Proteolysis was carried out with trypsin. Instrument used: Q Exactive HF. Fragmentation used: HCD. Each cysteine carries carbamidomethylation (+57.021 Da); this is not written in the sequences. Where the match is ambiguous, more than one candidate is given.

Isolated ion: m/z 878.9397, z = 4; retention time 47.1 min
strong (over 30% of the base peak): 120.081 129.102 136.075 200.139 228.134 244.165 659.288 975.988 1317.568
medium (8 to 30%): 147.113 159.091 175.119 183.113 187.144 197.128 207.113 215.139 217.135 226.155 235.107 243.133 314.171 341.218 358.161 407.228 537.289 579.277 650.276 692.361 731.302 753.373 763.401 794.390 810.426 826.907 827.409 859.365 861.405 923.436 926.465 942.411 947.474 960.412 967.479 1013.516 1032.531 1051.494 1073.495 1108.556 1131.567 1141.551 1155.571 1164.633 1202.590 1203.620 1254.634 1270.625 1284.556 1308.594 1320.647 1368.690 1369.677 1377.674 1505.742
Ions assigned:
imm(F)	120.081
imm(Y)	136.075
y1	175.119
a2	200.139
b2	228.134
internal-LEA	314.171
b3	341.218
y4	537.289
y6	794.390
y7	923.436
y8	1051.494
y18^2	1131.567
y10	1308.594
y21^2	1320.647
y22^2	1377.674
Plausible peptides:
#1 NILEAAFNTNYEEIEKVLLEQQEQEPQHR (highly likely)
Mods: none
Elemental formula: C153H238N42O53
Monoisotopic mass: 3511.7219 Da
Matched intensity: 31%
Observed mass: 3511.730 Da